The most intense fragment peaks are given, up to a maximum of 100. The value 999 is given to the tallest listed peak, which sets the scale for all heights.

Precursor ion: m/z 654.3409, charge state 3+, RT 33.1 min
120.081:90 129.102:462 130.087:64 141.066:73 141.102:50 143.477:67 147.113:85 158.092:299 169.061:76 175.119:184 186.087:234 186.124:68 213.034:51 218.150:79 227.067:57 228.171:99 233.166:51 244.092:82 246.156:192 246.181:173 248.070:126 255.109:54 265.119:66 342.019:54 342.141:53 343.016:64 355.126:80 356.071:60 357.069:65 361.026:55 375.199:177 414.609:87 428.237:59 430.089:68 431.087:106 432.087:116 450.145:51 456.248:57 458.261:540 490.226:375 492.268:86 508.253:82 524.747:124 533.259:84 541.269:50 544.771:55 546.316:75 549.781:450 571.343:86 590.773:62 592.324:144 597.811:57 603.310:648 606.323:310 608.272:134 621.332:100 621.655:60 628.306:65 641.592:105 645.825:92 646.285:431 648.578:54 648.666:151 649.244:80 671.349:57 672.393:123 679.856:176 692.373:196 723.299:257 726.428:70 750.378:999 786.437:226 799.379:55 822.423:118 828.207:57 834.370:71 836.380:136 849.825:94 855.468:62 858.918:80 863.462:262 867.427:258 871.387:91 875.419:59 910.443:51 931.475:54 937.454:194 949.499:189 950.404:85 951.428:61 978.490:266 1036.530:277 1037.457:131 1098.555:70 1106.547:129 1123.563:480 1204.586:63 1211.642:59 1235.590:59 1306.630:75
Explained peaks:
175.12 y1
246.16 y2
375.20 y3
490.23 y4
603.31 y5
750.38 y6
863.46 y7
978.49 y8
1106.55 y9
1235.59 y10
1306.63 y11
867.43 y14^2
931.48 y15^2
228.17 b2
726.43 b6
855.47 b7
428.24 b7^2
492.27 b8^2
1098.56 b9
549.78 b9^2
1211.64 b10
606.32 b10^2
679.86 b11^2
158.09 y1-NH3
544.77 y9-H2O^2
858.92 y14-NH3^2
541.27 b9-NH3^2
597.81 b10-NH3^2
671.35 b11-NH3^2
648.67 precursor-NH3^3
244.09 QD internal
120.08 immonium F
Peptide candidates:
* VKNQK[Carbamidomethyl]AEQDLFIDEAR, 70%
* anything else, 30%

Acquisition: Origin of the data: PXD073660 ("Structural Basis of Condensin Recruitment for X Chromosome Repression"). Species: Caenorhabditis elegans. Recorded for this sample: treatment: BS3 cross-linking; dose: 0.5 mM BS3; extract: in-gel trypsin digest of cross-linked bands. The enzyme used for digestion was trypsin. What were the spectra measured on? Orbitrap Ascend.